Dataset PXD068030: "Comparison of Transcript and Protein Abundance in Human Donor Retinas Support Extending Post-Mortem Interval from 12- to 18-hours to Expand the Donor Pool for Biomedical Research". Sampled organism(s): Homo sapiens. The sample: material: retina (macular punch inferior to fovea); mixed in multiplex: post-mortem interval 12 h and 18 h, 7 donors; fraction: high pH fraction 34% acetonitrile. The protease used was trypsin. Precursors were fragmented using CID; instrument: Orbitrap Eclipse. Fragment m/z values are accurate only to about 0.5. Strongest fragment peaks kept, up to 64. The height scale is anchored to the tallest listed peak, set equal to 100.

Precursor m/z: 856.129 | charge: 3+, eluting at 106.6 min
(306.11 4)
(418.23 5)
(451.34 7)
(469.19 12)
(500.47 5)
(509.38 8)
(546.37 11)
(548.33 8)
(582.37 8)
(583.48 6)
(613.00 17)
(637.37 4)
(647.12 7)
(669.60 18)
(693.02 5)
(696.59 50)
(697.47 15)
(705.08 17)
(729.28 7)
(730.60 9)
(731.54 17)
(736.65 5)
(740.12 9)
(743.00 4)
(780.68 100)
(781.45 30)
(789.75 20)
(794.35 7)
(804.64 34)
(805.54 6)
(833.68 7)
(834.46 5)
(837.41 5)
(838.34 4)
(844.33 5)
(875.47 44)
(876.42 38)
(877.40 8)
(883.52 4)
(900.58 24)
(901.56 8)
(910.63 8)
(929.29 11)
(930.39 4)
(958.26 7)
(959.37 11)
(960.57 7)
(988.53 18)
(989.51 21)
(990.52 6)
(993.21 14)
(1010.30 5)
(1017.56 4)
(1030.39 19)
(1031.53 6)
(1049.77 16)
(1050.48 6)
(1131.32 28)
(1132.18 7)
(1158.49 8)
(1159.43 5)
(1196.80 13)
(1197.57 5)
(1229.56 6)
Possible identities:
#1 [TMTpro]-LQPGSLPQVLAQATEM[Oxidation]LYMR | fairly confident, 90%
Modified residues: a TMTpro tag on the N-terminus and oxidation on M16
Molecular formula: C107[13C]7H189N27[15N]2O33S2
From protein: Nuclear cap-binding protein subunit 1 (NCBP1, Q09161)
Neutral mass: 2565.365 Da
Assignments:
ion	m/z
y2	306.11
b1	418.23
y3	469.19
b2	546.37
y4	582.37
b9²⁺	613.00
b10²⁺	669.60
b11²⁺	705.08
y5	729.28
b13²⁺	804.64
b6-NH3	883.52
b6	900.58
b6 isotope	901.56
b15-H2O²⁺	910.63
y7	959.37
y7 isotope	960.57
b16²⁺	993.21
y8	1030.39
y8 isotope	1031.53
b17²⁺	1049.77
b18²⁺	1131.32
y9	1158.49
y9 isotope	1159.43
b19²⁺	1196.80
y10	1229.56